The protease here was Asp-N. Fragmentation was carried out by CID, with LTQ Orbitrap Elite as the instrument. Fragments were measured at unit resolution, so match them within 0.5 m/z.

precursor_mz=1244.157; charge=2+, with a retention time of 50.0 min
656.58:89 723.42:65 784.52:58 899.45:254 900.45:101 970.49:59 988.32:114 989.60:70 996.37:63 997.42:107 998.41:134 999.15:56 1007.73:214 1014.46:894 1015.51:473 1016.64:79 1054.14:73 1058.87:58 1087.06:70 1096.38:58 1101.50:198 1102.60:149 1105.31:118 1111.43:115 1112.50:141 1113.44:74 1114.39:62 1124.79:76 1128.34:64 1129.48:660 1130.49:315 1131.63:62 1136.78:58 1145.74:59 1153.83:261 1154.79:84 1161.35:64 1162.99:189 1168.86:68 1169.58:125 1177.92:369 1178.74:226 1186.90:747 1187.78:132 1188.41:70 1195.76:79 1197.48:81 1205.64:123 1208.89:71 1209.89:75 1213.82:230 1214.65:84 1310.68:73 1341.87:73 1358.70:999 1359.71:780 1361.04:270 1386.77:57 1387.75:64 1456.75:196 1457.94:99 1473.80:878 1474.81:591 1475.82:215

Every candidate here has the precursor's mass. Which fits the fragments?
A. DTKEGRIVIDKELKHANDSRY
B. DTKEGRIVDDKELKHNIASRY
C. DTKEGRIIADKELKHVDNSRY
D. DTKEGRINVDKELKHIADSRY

It's B: DTKEGRIVDDKELKHNIASRY.

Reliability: high
Fragment assignments: 1358.70 = y11; 1014.46 = b9; 1473.80 = y12; 1359.71 = y11 M+1; 1186.90 = y20^2+; 1129.48 = b10; 1474.81 = y12 M+1; 1015.51 = b9 M+1; 1130.49 = b10 M+1; 899.45 = b8; 1007.73 = y17^2+; 1101.50 = y9; 1456.75 = y12-NH3; 1102.60 = y9 M+1; 1112.50 = b10-NH3; 1111.43 = b10-H2O; 997.42 = b9-NH3; 900.45 = b8 M+1; 1457.94 = y12-NH3 M+1; 1113.44 = b10-NH3 M+1; 723.42 = y6; 996.37 = b9-H2O; 970.49 = y8-H2O; 1386.77 = b12